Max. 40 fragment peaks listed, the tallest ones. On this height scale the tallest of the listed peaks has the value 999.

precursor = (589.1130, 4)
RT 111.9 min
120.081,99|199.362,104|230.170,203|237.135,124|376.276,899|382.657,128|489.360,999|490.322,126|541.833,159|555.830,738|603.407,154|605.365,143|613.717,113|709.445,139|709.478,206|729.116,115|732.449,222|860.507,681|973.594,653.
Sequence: (+229.16)-LFLEQIHVLENSLVLK(+229.16)
Chance of being right: 99%
Formula: C105[13C]8H187N23[15N]2O28; Precursor mass error: +1.8 ppm; Intensity explained: 84%; Bonds covered: 9 of 15; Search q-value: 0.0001; Residues the ladder does not order: L1-F2, L9-V14
Peak annotations:
120.081,99 <immonium F>|199.362,104 <unassigned>|230.170,203 <tag ion>|237.135,124 <int HV>|376.276,899 <y1>|382.657,128 <unassigned>|489.360,999 <y2>|490.322,126 <b2>|541.833,159 <unassigned>|555.830,738 <b7^2>|603.407,154 <b3>|605.365,143 <b8^2>|613.717,113 <unassigned>|709.445,139 <unassigned>|709.478,206 <unassigned>|729.116,115 <unassigned>|732.449,222 <b4>|860.507,681 <b5>|973.594,653 <b6>.

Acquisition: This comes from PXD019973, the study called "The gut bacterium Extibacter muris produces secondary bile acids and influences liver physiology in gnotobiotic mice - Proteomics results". The sample was prepared from Mus musculus. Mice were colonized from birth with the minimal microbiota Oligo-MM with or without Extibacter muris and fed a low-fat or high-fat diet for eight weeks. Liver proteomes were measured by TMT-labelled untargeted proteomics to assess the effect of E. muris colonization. Recorded for this sample: material: liver. The protease here was trypsin. MS/MS acquired on Q Exactive HF.